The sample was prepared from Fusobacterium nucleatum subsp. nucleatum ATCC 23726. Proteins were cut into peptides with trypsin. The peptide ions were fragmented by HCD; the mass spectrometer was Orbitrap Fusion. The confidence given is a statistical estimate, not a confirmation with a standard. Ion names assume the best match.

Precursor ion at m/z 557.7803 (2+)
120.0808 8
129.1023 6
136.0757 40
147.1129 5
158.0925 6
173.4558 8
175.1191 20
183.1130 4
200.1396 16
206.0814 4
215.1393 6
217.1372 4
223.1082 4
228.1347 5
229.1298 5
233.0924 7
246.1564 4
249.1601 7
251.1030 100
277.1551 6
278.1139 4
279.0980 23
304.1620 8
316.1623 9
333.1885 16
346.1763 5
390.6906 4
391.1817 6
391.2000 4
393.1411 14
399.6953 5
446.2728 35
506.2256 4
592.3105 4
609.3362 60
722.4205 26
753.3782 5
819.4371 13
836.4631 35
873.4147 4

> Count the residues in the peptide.
Residue count: 9.

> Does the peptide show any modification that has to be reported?
No, nothing to report.

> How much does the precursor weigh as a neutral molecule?
It is 1113.546 Da, since (m/z − 1.00728) × 2 gives that value.

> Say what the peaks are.
| m/z | ion |
|---|---|
| 136.0757 | imm(Y) |
| 158.0925 | y1-NH3 |
| 175.1191 | y1 |
| 200.1396 | internal-NL-CO |
| 228.1347 | internal-NL |
| 229.1298 | y2-NH3 |
| 246.1564 | y2 |
| 249.1601 | internal-LY-CO |
| 251.1030 | a2 |
| 277.1551 | internal-LY |
| 278.1139 | internal-YN |
| 279.0980 | b2 |
| 316.1623 | y3-NH3 |
| 333.1885 | y3 |
| 391.2000 | internal-YNL |
| 393.1411 | b3 |
| 446.2728 | y4 |
| 506.2256 | b4 |
| 592.3105 | y5-NH3 |
| 609.3362 | y5 |
| 722.4205 | y6 |
| 819.4371 | y7-NH3 |
| 836.4631 | y7 |

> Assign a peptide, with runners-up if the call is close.
DYNLYLSAR
Certainty: 99%

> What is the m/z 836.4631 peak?
mz=836.4631; ion=y7; description=the last 7 residues (NLYLSAR), charge 1+

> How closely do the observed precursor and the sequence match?
We calculate m/z 557.7800, so the error is +0.5 ppm.

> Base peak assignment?
Ion: a2. m/z: 251.1030. Corresponds to the first 2 residues (DY), charge 1+, minus CO.